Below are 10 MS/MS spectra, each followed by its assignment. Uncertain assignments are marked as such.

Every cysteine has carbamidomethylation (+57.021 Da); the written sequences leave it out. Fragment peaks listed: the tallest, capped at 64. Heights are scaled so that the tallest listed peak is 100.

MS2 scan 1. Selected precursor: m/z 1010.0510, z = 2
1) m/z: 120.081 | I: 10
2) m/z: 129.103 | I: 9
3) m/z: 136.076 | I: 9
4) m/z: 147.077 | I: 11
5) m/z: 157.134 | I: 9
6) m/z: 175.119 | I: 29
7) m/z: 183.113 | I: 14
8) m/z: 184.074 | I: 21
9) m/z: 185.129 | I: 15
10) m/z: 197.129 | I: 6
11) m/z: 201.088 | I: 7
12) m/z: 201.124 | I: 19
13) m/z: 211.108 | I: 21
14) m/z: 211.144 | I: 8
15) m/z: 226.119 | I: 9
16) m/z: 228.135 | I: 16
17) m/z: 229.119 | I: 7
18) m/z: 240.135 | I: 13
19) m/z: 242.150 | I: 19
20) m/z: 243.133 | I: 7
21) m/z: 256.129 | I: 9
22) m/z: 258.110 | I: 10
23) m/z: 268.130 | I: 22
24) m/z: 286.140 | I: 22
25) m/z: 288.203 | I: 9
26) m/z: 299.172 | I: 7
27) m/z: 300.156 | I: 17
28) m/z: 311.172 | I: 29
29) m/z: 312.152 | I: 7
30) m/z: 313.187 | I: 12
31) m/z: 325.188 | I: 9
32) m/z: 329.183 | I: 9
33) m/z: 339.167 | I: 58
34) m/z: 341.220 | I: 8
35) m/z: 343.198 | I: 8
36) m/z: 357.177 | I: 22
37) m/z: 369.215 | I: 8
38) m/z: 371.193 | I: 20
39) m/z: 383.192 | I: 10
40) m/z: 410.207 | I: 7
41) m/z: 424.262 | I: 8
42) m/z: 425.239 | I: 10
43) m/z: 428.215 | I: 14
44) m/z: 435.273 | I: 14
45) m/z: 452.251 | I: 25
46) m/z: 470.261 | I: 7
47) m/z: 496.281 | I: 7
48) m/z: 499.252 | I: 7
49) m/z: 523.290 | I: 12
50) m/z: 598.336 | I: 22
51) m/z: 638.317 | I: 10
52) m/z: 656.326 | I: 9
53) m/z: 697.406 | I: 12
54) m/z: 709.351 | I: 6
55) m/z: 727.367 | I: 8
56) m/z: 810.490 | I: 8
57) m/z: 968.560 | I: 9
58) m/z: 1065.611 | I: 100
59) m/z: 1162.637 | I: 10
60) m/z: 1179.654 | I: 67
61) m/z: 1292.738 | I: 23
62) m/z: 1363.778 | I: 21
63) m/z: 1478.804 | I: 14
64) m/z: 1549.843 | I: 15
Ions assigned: y(9) at 1065.61 | y(10) at 1179.65 | b(4)-H2O at 339.17 | y(1) at 175.12 | b(5)-H2O at 452.25 | y(11) at 1292.74 | b(3)-H2O at 268.13 | b(3) at 286.14 | b(4) at 357.18 | y(4) at 598.34 | b(2)-H2O at 211.11 | y(12) at 1363.78 | internal-ALAD at 371.19 | a(2) at 201.12 | internal-GAL at 242.15 | internal-LAD at 300.16 | internal-IN at 228.14 | internal-AL at 185.13 | y(14) at 1549.84 | y(3) at 435.27 | y(13) at 1478.80 | internal-GALA at 313.19 | b(6)-H2O at 523.29 | y(5) at 697.41 | internal-ADA at 258.11 | F immonium at 120.08 | b(7)-H2O at 638.32 | y(10)-NH3 at 1162.64 | Y immonium at 136.08 | b(7) at 656.33 | internal-INP at 325.19 | internal-PGT at 256.13 | y(2) at 288.20 | internal-AL-CO at 157.13 | a(4) at 329.18 | y(8) at 968.56 | b(8) at 727.37 | internal-PGTL at 369.22 | y(6) at 810.49 | internal-VGAL at 341.22 | internal-VYF at 410.21 | b(2) at 229.12 | internal-AIN at 299.17 | b(5) at 470.26 | b(8)-H2O at 709.35
Best match: EVGALADAINPGTLVYFIR, 0.99
Molecular formula: C93H147N23O27
Calculated monoisotopic mass: 2018.0837 Da

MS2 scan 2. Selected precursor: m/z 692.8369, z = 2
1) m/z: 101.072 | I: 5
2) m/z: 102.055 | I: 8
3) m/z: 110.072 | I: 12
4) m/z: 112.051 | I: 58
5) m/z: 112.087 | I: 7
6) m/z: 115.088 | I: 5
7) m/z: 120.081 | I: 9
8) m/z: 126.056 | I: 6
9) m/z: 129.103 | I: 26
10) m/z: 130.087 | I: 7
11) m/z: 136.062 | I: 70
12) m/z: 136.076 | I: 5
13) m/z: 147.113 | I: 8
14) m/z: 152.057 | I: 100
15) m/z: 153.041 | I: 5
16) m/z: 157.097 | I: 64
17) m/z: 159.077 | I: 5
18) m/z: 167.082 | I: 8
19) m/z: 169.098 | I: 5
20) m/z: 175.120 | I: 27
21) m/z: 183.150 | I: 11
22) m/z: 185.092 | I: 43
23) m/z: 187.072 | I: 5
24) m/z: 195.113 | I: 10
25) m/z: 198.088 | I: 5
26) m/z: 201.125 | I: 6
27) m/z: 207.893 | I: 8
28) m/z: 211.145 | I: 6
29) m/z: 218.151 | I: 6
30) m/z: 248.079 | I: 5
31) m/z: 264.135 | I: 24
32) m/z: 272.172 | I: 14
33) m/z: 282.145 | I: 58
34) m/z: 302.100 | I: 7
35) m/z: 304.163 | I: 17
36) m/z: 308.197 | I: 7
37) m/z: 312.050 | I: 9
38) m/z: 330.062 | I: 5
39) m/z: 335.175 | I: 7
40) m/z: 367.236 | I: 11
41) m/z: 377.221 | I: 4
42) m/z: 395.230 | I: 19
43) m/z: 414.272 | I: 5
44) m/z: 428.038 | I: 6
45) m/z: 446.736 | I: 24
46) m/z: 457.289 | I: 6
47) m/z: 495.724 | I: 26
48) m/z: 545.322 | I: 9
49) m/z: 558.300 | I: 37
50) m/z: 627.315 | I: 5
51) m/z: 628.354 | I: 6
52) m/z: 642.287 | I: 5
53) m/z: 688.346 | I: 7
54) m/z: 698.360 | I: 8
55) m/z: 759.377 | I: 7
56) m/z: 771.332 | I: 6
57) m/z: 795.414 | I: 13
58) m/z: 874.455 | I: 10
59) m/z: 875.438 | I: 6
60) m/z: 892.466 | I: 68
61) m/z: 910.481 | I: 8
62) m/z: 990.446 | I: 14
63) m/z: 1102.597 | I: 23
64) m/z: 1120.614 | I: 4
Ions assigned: y(9)-H3PO4 at 892.47 | a(2) at 157.10 | b(3) at 282.15 | b(2) at 185.09 | y(5) at 558.30 | y(1) at 175.12 | y(9)²⁺ at 495.72 | b(3)-H2O at 264.14 | y(9)-H3PO4²⁺ at 446.74 | y(11)-H3PO4 at 1102.60 | b(4) at 395.23 | y(9) at 990.45 | y(8)-H3PO4 at 795.41 | a(4) at 367.24 | internal-PL-CO at 183.15 | internal-PP at 195.11 | b(2)-H2O at 167.08 | y(7)-H3PO4 at 698.36 | internal-PPL at 308.20 | R-NH3 immonium at 112.09 | internal-PL at 211.15 | y(6)-H3PO4 at 627.32 | internal-PA at 169.10 | Q immonium at 101.07 | internal-SA at 159.08 | b(4)-H2O at 377.22
Best match: SPPLPPAS[Phospho]PSAQR, 0.99
Molecular formula: C57H94N17O21P
Calculated monoisotopic mass: 1383.6548 Da

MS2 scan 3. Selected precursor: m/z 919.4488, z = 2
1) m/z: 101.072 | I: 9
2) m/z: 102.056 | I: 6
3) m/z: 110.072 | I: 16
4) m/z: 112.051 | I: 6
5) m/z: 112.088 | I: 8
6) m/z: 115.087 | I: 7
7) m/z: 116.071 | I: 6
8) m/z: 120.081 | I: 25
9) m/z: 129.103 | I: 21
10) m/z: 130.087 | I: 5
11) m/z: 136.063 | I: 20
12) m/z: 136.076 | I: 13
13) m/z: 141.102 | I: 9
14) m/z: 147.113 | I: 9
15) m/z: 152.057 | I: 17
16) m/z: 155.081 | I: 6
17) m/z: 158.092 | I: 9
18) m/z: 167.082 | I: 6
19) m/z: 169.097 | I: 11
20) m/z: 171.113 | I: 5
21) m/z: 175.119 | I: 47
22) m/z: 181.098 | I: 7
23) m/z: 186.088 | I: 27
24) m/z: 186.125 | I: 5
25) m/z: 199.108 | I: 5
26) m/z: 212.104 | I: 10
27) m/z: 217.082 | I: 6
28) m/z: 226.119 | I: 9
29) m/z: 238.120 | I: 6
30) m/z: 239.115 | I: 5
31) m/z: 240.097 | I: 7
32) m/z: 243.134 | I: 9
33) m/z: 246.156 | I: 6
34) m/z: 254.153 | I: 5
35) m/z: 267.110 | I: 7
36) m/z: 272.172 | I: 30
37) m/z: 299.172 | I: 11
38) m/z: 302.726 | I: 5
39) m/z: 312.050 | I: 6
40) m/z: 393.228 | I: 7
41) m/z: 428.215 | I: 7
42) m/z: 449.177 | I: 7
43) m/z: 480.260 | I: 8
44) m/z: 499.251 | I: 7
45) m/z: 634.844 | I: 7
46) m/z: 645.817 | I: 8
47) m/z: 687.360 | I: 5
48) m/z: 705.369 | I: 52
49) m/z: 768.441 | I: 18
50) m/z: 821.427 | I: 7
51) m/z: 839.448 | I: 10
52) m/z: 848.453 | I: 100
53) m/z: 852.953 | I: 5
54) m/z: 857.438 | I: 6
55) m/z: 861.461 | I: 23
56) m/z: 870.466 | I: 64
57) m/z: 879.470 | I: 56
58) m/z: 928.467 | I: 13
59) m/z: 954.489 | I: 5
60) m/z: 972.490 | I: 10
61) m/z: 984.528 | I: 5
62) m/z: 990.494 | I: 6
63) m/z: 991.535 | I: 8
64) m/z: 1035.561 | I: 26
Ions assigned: b(8)-NH3 at 848.45 | parent-H3PO4²⁺ at 870.47 | y(6) at 705.37 | y(1) at 175.12 | b(2) at 186.09 | b(10)-H3PO4 at 1035.56 | F immonium at 120.08 | b(7) at 768.44 | b(3) at 299.17 | y(9)-H3PO4 at 972.49 | internal-PQ at 226.12 | Q immonium at 101.07 | a(2) at 158.09 | internal-IE at 243.13 | y(4) at 480.26 | R-NH3 immonium at 112.09 | y(3) at 393.23 | b(4) at 428.22 | internal-PT-H2O at 181.10 | b(5) at 499.25 | y(2) at 246.16 | E immonium at 102.06 | internal-PT at 199.11 | y(6)-H2O at 687.36 | internal-PT-CO at 171.11
Best match: ANIEALRPTS[Phospho]PQSFAR, 0.95
Molecular formula: C76H125N24O27P
Calculated monoisotopic mass: 1836.8884 Da

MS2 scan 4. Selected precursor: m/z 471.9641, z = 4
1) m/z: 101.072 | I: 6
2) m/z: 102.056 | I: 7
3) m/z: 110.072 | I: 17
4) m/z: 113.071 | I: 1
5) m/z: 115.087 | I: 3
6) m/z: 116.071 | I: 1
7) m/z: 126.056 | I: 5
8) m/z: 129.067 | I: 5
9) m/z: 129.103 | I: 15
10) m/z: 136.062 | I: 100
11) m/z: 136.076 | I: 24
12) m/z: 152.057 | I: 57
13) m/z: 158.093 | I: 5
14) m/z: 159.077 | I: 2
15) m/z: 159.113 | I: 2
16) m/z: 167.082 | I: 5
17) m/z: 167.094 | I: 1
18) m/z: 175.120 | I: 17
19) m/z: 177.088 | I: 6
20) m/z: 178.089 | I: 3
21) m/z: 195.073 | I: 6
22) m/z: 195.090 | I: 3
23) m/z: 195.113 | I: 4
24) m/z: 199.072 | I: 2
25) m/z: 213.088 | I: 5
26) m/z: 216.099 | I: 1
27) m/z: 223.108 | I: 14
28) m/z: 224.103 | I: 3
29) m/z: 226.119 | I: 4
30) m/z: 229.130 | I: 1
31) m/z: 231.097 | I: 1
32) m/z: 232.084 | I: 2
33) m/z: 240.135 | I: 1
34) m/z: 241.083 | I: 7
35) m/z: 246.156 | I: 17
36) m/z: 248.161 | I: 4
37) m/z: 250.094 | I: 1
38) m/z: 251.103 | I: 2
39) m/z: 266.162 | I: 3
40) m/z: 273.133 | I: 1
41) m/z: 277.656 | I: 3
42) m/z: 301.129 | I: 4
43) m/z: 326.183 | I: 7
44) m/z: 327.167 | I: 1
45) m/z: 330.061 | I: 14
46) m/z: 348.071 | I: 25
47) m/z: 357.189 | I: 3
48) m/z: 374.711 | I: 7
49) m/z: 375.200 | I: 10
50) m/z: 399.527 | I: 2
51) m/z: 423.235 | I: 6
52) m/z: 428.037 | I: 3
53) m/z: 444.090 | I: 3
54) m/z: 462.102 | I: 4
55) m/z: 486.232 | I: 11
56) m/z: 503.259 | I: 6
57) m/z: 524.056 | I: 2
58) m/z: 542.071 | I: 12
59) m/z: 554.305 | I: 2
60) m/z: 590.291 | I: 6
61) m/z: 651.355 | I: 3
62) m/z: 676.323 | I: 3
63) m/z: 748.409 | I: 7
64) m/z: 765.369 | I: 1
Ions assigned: Y immonium at 136.08 | y(1) at 175.12 | H immonium at 110.07 | y(2) at 246.16 | y(4)-NH3 at 486.23 | y(3) at 375.20 | a(1) at 102.06 | b(2)-H2O at 241.08 | y(4) at 503.26 | y(5) at 590.29 | Q immonium at 101.07 | y(1)-NH3 at 158.09 | y(3)-H2O at 357.19 | a(2) at 231.10 | y(2)-NH3 at 229.13
Best match: EESYYHKEQTSQEAR, 0.90
Molecular formula: C79H117N23O31
Calculated monoisotopic mass: 1883.8286 Da

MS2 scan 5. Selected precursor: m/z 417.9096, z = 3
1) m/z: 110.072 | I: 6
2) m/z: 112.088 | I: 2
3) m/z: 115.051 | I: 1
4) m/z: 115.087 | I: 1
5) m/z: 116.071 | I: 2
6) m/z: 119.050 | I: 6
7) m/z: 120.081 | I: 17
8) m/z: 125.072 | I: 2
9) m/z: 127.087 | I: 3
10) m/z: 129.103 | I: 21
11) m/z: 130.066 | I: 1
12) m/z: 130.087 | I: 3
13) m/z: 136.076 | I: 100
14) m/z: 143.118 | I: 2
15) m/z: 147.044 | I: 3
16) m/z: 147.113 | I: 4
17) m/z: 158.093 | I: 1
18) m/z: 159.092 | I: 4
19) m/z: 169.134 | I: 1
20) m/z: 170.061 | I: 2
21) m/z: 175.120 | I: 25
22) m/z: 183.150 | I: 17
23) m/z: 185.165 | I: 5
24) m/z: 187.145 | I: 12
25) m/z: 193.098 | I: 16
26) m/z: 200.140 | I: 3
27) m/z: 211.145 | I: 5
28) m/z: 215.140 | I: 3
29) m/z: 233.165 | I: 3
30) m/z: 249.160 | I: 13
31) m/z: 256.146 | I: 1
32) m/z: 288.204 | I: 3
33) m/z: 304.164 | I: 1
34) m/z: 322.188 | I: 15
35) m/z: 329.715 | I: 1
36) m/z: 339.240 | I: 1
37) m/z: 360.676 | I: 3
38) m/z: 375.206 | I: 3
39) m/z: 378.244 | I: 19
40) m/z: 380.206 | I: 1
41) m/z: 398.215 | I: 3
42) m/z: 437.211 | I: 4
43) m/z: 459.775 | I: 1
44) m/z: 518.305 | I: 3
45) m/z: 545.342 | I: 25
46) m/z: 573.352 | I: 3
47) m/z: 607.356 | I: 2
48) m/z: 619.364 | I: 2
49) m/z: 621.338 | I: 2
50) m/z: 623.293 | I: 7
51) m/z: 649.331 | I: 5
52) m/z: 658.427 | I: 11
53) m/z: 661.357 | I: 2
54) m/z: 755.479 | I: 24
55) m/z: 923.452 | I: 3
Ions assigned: Y immonium at 136.08 | y(1) at 175.12 | y(4) at 545.34 | y(6) at 755.48 | y(6)²⁺ at 378.24 | internal-PI-CO at 183.15 | a(2) at 249.16 | y(5) at 658.43 | internal-PI at 211.15 | R-NH3 immonium at 112.09 | y(1)-NH3 at 158.09 | internal-PIK at 339.24 | y(5)²⁺ at 329.72 | y(7)²⁺ at 459.78 | y(2) at 304.16
Best match: YLGYPIKLER, 0.99
Molecular formula: C60H94N14O15
Calculated monoisotopic mass: 1250.7023 Da

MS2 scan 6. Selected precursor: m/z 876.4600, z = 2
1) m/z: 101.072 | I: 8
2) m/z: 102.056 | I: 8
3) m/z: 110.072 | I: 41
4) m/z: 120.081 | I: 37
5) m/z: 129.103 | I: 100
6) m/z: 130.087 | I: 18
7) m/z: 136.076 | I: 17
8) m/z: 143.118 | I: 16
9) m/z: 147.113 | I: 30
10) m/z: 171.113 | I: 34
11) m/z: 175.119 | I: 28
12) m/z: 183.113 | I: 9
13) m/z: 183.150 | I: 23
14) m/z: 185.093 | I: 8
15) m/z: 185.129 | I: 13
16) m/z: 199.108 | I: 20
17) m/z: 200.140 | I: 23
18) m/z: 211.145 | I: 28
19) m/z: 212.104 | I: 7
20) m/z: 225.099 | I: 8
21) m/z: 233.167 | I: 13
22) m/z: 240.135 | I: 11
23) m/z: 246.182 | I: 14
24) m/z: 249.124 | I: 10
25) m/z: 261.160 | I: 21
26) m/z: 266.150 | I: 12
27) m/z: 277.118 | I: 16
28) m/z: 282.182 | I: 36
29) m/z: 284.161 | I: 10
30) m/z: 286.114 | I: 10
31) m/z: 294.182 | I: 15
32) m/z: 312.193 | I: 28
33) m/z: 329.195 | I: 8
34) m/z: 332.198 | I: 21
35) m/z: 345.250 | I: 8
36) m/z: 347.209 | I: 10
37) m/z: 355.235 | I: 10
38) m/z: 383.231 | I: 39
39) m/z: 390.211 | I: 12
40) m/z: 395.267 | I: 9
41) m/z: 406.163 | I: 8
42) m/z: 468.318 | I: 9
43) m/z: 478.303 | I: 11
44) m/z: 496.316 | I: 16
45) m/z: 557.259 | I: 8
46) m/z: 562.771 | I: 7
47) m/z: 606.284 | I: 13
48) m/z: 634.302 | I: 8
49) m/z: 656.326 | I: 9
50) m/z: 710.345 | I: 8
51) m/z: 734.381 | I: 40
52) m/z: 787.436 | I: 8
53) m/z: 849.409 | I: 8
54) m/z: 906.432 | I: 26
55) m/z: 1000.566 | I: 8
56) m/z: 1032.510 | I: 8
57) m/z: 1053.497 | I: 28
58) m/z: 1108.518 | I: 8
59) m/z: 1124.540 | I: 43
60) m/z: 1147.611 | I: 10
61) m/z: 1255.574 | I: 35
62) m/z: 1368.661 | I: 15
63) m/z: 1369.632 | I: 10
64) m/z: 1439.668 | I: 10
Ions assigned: y(1)-H2O at 129.10 | F immonium at 120.08 | y(1) at 147.11 | b(2) at 200.14 | y(1)-NH3 at 130.09 | y(2) at 246.18 | b(3) at 347.21 | b(2)-NH3 at 183.11 | b(3)-H2O at 329.20 | y(10) at 1000.57 | y(3) at 345.25 | E immonium at 102.06
Best match: AKFEEFGAVEEAVVVK, 0.90
Molecular formula: C81H126N18O25
Calculated monoisotopic mass: 1750.9142 Da

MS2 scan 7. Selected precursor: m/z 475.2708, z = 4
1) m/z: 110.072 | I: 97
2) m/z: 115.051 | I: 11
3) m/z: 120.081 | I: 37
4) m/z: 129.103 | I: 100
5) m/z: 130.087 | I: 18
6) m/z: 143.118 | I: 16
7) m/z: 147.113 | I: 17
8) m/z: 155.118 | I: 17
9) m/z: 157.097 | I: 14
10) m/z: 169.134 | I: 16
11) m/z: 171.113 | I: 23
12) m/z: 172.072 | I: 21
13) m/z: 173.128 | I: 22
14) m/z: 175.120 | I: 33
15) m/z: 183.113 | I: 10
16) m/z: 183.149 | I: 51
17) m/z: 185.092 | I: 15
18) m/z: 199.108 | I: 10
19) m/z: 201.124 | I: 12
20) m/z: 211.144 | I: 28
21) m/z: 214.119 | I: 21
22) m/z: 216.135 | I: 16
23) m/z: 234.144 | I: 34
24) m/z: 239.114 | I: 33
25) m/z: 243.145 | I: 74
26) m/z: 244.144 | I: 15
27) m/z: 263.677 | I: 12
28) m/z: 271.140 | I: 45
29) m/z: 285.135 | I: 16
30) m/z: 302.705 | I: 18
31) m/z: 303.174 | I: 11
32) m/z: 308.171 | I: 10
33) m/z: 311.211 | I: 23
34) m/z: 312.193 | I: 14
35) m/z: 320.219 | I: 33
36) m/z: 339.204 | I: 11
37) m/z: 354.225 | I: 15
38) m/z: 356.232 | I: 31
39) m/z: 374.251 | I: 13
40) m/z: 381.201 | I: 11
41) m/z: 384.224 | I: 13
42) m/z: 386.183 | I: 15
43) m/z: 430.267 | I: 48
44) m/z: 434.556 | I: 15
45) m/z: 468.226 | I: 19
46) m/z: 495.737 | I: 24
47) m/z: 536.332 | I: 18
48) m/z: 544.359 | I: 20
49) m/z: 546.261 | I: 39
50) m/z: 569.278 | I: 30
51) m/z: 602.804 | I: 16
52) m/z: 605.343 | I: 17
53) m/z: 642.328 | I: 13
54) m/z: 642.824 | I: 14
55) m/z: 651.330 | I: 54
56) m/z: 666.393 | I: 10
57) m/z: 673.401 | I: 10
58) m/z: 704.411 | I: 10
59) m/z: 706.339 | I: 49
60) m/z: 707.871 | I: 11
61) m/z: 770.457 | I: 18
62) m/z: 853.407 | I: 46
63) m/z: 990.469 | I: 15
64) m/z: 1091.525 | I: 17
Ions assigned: y(1)-H2O at 129.10 | H immonium at 110.07 | y(4) at 430.27 | y(2) at 234.14 | y(1)-NH3 at 130.09 | y(1) at 147.11 | y(2)-H2O at 216.14 | b(3)-H2O at 354.23 | y(6) at 666.39
Best match: RKSLS[Phospho]LPSLGIHVPVSK, 0.65; else RKS[Phospho]LSLPSLGIHVPVSK, 0.15; else RKSLSLPS[Phospho]LGIHVPVSK, 0.10
Same sequence; the site is what is uncertain.

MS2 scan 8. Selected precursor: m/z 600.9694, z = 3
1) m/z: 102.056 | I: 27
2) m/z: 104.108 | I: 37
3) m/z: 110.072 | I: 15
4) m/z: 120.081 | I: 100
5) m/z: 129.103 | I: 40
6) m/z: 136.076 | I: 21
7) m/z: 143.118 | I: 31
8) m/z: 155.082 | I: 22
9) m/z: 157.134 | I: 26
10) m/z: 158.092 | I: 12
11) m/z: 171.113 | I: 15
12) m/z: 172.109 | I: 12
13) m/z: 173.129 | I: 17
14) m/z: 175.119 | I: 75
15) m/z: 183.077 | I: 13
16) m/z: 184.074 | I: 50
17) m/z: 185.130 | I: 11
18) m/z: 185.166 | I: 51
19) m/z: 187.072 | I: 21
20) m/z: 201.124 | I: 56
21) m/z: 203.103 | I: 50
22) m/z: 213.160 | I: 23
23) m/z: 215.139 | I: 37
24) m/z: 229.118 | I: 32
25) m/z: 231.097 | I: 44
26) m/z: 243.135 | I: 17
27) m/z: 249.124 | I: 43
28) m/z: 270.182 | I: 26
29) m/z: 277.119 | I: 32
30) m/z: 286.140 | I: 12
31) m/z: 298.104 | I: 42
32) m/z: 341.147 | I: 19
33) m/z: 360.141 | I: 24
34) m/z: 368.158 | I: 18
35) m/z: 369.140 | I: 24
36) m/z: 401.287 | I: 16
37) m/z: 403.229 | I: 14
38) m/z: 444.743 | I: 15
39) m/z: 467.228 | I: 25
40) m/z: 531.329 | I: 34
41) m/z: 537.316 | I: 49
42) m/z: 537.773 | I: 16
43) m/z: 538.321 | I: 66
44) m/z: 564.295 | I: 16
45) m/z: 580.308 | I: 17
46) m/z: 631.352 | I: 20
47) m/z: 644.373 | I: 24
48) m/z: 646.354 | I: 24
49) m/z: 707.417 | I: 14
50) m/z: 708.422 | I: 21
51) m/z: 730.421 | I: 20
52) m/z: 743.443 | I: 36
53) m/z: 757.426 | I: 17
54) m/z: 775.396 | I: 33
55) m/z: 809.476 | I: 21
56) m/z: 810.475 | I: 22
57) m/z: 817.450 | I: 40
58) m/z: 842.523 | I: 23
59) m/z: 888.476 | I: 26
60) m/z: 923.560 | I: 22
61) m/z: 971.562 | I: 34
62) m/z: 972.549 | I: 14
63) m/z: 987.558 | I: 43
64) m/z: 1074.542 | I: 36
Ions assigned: y(1) at 175.12 | b(3)-NH3 at 298.10 | y(9) at 1074.54 | y(4) at 531.33 | y(6) at 775.40 | E immonium at 102.06 | y(7) at 888.48 | b(5)-H2O at 467.23 | b(4)-NH3 at 369.14 | y(5) at 646.35 | b(4)-H2O at 368.16 | b(6)-H2O at 580.31 | y(9)²⁺ at 537.77 | y(7)²⁺ at 444.74 | y(3) at 403.23 | b(2)-NH3 at 183.08 | y(1)-NH3 at 158.09 | a(2) at 172.11 | internal-DAV at 286.14
Best match: QADAVLEGELEDKLDR, 0.90
Molecular formula: C75H125N21O30
Calculated monoisotopic mass: 1799.8901 Da

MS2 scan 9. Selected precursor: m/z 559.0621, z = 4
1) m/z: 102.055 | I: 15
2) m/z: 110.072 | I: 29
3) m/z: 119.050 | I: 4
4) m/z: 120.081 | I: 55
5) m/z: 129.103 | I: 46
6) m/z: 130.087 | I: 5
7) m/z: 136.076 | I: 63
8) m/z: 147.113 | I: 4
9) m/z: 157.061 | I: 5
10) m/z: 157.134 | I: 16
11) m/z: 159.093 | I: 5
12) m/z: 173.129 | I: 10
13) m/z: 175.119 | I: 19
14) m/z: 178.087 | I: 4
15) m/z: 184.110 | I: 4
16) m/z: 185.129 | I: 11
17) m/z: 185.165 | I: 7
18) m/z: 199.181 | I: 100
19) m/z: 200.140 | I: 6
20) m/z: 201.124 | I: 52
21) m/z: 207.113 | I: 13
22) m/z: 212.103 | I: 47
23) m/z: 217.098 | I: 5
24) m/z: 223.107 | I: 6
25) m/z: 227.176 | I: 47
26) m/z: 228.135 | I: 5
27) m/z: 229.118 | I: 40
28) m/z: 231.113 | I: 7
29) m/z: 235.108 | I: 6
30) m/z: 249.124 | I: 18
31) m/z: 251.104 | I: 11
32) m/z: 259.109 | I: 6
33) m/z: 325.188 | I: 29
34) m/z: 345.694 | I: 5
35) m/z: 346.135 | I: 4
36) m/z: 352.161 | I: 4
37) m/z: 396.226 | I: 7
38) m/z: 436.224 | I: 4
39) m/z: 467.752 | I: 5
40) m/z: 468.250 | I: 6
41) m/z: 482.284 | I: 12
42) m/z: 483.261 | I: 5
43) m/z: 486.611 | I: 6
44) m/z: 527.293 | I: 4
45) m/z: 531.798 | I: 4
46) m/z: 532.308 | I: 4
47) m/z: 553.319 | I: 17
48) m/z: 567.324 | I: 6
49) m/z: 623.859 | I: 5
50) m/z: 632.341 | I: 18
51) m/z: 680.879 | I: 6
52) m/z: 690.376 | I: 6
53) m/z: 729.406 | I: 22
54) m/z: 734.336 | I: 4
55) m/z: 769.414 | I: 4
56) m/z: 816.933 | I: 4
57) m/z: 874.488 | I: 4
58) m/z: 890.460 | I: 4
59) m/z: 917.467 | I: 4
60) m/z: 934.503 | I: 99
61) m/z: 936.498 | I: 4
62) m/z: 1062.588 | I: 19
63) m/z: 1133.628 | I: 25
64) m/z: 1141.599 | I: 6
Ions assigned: a(2) at 199.18 | y(8) at 934.50 | F immonium at 120.08 | internal-VE-CO at 201.12 | internal-PN at 212.10 | b(2) at 227.18 | internal-VE at 229.12 | H immonium at 110.07 | internal-PNI at 325.19 | y(10) at 1133.63 | y(13)²⁺ at 729.41 | y(9) at 1062.59 | y(1) at 175.12 | y(5) at 553.32 | internal-IA-CO at 157.13 | E immonium at 102.06 | internal-FS-CO at 207.11 | y(4) at 482.28 | internal-IA at 185.13 | internal-PNIA at 396.23 | y(12)²⁺ at 680.88 | y(6) at 690.38 | y(10)²⁺ at 567.32 | y(13)³⁺ at 486.61 | internal-FS at 235.11 | internal-AK at 200.14 | y(8)²⁺ at 467.75 | internal-FS-H2O at 217.10 | y(11)²⁺ at 623.86 | y(6)²⁺ at 345.69 | internal-NI at 228.14 | y(9)²⁺ at 531.80 | y(8)-NH3 at 917.47
Best match: IIVEFSSPNIAKPFHAGHLR, 0.99
Molecular formula: C104H161N29O26
Calculated monoisotopic mass: 2232.2168 Da

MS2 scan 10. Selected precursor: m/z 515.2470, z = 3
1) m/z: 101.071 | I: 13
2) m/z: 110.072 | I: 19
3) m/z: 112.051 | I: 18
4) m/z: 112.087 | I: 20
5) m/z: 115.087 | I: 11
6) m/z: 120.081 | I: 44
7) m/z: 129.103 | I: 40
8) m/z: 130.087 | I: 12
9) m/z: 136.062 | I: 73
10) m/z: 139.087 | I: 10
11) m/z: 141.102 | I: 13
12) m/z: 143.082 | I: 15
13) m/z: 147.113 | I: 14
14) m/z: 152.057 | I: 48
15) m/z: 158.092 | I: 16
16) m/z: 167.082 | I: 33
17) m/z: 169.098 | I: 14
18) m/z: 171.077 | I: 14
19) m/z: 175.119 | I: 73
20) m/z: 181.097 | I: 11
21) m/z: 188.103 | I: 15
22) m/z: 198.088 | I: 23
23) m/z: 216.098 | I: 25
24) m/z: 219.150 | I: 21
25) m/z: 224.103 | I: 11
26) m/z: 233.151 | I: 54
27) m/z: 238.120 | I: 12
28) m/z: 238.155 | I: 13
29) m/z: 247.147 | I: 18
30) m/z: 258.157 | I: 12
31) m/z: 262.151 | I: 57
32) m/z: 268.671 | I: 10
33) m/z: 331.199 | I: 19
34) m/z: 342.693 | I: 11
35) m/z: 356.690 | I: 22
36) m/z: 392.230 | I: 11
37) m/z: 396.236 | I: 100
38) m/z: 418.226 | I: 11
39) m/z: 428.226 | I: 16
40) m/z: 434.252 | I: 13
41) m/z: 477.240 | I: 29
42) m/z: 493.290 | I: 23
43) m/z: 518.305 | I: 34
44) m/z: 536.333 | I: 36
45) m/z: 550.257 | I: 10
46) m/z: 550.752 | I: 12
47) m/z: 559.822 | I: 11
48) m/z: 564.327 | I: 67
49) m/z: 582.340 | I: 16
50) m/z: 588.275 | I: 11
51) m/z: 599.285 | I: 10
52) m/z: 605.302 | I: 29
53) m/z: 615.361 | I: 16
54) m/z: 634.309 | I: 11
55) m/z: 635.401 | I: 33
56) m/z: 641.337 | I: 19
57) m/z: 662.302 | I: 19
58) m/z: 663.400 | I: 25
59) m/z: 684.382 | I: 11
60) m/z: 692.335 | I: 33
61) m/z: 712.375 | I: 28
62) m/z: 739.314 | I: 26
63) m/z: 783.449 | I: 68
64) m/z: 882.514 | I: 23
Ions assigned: y(1) at 175.12 | y(2) at 262.15 | y(6) at 692.34 | y(5) at 605.30 | y(4) at 477.24 | b(6) at 739.31 | R-NH3 immonium at 112.09 | b(6)-H3PO4 at 641.34 | b(4)-H3PO4 at 428.23 | y(1)-NH3 at 158.09 | Q immonium at 101.07 | b(2) at 258.16 | y(5)-NH3 at 588.28
Best match: RTS[Phospho]TVNLSQSQSR, 0.50; else RTST[Phospho]VNLSQSQSR, 0.45
Same sequence; the site is what is uncertain.

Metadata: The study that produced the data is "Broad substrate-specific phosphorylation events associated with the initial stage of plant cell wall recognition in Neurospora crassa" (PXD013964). The analysed material came from Neurospora crassa. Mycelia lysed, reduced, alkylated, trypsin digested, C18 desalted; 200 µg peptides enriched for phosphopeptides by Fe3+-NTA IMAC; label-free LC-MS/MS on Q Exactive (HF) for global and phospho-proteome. Digestion protease: trypsin.